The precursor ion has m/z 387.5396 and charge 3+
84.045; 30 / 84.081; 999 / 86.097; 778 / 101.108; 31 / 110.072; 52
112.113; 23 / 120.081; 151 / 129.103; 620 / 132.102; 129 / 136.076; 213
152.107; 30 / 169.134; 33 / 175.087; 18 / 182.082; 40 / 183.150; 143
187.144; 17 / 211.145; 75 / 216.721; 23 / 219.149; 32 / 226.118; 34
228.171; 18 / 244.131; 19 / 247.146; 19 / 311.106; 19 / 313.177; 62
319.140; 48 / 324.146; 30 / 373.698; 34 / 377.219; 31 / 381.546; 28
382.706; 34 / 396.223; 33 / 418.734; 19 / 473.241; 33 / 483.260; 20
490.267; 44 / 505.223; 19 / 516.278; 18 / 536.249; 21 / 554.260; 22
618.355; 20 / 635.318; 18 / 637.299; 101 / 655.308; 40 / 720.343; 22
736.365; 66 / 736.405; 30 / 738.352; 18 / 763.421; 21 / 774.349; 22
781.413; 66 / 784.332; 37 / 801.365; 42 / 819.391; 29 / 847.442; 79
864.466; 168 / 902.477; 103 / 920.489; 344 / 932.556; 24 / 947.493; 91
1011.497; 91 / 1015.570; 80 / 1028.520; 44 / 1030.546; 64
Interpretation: KVFDKYM[Oxidation]TI, probability 0.99
PTMs: oxidation on M7
Molecular formula: C54H85N11O15S
Calculated monoisotopic mass: 1159.5947 Da
Explained intensity: 51%
Bond coverage: 5 of 8
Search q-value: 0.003
Protein's organism: Homo sapiens
Neutral mass: 1159.597 Da
Residues whose order the peaks leave open: K1-V2, F3-D4, M7-T8
Ion assignments: [(132.102, "y1 +I"), (228.171, "b2 +KV"), (490.267, "b4 +FD"), (618.355, "b5 +K"), (781.413, "b6 +Y"), (211.145, "b2-NH3"), (473.241, "b4-NH3"), (763.421, "b6-H2O"), (382.706, "b6-NH3²⁺"), (864.466, "b7-CH4SO"), (1011.497, "b8-H2O"), (101.108, "a1"), (554.260, "internal FDKY"), (84.081, "Imm-K-NH3"), (86.097, "Imm-L/I"), (120.081, "Imm-F"), (136.076, "Imm-Y")]

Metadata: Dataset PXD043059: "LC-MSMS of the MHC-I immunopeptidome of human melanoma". Sampled organism(s): Homo sapiens. Sample conditions: extract: MHC class I immunoprecipitated peptides. The samples were not digested with a protease. Analysis was carried out on orbitrap.